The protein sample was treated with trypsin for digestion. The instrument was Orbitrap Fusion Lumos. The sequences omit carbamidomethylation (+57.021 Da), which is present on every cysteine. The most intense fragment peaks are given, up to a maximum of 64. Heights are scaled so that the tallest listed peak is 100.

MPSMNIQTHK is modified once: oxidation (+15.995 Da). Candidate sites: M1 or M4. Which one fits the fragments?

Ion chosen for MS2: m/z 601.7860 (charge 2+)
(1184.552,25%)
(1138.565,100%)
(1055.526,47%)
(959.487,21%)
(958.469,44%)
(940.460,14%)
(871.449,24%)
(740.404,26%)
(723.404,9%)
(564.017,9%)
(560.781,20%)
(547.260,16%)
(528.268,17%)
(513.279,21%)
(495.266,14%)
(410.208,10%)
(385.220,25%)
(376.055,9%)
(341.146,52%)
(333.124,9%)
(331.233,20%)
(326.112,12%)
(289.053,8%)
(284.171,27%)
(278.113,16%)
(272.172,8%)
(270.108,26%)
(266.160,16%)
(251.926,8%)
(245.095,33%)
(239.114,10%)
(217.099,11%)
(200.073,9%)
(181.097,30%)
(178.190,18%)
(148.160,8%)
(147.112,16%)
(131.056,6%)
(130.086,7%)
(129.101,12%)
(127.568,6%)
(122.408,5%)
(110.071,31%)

Checked against b2 at 245.095, y8 at 958.469 and y9 at 1055.526: M1 fits, no fit for M4. Site: M1. Peptide: M[Oxidation]PSMNIQTHK.

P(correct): 0.99
Peak identities:
110.071 → immonium H
129.101 → y1-H2O
130.086 → y1-NH3
147.112 → y1
181.097 → b2-CH4SO
217.099 → a2
239.114 → TH internal
245.095 → b2
266.160 → y2-H2O
284.171 → y2
333.124 → SMN internal
385.220 → y3
495.266 → y4-H2O
513.279 → y4
528.268 → y9++
740.404 → y6
871.449 → y7
940.460 → y8-H2O
958.469 → y8
1055.526 → y9